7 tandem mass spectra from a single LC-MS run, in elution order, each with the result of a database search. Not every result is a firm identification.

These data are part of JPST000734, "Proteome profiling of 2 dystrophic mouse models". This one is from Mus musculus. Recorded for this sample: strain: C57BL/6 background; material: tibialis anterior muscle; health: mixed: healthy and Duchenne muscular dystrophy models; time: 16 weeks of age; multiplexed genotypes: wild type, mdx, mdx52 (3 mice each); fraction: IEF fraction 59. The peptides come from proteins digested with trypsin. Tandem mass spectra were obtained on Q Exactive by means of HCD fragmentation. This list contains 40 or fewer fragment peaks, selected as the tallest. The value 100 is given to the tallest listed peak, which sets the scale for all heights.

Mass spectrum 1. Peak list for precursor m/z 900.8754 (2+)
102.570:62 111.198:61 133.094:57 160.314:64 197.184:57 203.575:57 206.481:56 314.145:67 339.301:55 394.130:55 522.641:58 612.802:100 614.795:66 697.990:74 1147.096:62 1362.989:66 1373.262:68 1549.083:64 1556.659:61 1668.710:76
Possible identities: none found

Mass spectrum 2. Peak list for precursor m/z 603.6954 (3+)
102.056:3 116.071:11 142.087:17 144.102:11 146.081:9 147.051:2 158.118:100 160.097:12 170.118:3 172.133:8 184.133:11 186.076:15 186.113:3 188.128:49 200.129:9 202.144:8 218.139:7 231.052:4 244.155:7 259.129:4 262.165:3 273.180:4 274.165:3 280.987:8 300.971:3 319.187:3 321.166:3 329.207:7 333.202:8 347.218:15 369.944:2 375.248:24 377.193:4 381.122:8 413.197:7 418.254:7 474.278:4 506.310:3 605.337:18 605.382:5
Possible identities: unidentified

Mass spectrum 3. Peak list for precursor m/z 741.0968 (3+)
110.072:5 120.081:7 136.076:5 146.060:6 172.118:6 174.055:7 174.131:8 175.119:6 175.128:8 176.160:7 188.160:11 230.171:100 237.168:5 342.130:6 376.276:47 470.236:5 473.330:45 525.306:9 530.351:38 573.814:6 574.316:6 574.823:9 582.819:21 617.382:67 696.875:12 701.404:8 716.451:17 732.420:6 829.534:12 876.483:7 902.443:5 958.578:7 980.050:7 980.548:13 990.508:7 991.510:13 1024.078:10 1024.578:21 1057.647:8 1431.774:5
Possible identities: none found

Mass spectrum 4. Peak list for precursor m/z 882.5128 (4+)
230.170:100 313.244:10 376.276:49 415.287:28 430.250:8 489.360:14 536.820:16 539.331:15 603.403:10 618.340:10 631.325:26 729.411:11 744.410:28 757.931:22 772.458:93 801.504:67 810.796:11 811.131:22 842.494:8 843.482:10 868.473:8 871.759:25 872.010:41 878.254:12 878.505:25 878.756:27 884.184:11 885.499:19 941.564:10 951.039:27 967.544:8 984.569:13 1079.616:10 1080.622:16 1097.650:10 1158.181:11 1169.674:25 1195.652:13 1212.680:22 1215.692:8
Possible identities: unassigned

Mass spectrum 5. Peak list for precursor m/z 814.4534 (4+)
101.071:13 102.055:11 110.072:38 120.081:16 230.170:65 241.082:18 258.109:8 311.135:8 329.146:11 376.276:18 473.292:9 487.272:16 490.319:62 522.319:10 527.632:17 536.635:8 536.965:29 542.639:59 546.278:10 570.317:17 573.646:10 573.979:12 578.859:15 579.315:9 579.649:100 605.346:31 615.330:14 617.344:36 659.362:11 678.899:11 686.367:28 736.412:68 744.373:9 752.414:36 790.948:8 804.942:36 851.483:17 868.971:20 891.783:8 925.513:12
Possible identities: unidentified

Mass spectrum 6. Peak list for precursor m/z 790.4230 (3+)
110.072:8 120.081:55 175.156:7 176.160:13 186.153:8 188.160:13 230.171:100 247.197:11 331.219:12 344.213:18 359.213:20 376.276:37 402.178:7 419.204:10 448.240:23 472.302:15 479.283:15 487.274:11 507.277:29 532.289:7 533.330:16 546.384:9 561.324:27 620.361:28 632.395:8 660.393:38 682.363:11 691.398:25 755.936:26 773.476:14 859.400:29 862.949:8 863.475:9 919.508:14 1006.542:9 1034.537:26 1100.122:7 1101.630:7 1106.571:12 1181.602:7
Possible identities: not identified

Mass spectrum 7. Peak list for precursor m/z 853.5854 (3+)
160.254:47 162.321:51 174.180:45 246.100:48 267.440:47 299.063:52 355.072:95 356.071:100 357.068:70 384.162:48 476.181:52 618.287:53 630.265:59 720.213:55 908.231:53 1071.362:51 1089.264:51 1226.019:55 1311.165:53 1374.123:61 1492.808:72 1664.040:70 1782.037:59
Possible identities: no peptide assigned